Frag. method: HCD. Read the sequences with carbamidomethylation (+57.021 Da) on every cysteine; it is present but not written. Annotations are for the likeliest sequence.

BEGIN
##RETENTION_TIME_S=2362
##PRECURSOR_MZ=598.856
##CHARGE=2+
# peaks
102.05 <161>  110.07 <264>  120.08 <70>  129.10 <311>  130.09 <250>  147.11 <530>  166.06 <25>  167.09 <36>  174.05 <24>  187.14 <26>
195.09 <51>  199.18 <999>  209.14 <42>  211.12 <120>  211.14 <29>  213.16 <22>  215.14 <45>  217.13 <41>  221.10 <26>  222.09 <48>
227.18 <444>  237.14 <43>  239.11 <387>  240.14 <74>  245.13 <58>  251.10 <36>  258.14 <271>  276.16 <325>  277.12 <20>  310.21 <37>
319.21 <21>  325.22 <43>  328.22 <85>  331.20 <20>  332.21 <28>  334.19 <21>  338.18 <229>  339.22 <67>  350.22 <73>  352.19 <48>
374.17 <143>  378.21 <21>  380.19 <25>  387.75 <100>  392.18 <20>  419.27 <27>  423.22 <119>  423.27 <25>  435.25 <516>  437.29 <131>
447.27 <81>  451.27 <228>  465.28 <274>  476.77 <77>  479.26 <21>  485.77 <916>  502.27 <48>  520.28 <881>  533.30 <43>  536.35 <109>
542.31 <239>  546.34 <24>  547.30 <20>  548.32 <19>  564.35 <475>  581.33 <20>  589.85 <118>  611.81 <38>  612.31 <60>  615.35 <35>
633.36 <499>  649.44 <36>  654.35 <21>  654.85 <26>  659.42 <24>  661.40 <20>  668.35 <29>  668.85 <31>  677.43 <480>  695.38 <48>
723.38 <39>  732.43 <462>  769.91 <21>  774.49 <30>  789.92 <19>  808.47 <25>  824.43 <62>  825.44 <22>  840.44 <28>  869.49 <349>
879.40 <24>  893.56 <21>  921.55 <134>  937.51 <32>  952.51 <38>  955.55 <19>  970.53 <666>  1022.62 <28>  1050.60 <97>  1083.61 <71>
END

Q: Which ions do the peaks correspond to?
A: 102.05 immonium E | 110.07 immonium H | 120.08 immonium F | 129.10 y1-H2O | 130.09 y1-NH3 | 147.11 y1 | 187.14 int. IT-CO | 199.18 a2 | 209.14 int. HV-CO | 211.12 int. TH-CO | 211.14 int. LP | 213.16 int. VL | 215.14 int. IT | 217.13 int. PF-CO | 221.10 int. TH-H2O | 227.18 b2 | 237.14 int. HV | 239.11 int. TH | 245.13 int. PF | 258.14 y2-H2O | 276.16 y2 | 277.12 int. FE | 310.21 b3-H2O | 328.22 b3 | 334.19 int. ITH-H2O | 338.18 int. THV | 339.22 b6²⁺ | 350.22 int. HVL | 352.19 int. ITH | 374.17 int. PFE | 387.75 b7²⁺ | 423.22 y3 | 435.25 y7²⁺ | 437.29 a4 | 447.27 b4-H2O | 451.27 int. ITHV | 465.28 b4 | 476.77 y8-H2O²⁺ | 485.77 y8²⁺ | 502.27 y4-H2O | 520.28 y4 | 533.30 y9-H2O²⁺ | 536.35 a5 | 542.31 y9²⁺ | 546.34 b5-H2O | 564.35 b5 | 589.85 parent-H2O²⁺ | 615.35 y5-H2O | 633.36 y5 | 649.44 a6 | 659.42 b6-H2O | 677.43 b6 | 732.43 y6 | 774.49 b7 | 869.49 y7 | 893.56 a8 | 921.55 b8 | 970.53 y8 | 1050.60 b9 | 1083.61 y9

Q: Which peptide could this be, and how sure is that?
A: LITHVLPFEK - firm, 99%

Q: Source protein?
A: Alcohol dehydrogenase 1A (ADH1A, P07327), residues 346 to 355 (other genes whose proteins hold it: 1).

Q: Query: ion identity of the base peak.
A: What appears at m/z 199.18 is a2, namely the first 2 residues (LI), charge 1+, minus CO.

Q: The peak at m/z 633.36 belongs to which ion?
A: m/z 633.36 is y5: the last 5 residues (LPFEK), charge 1+.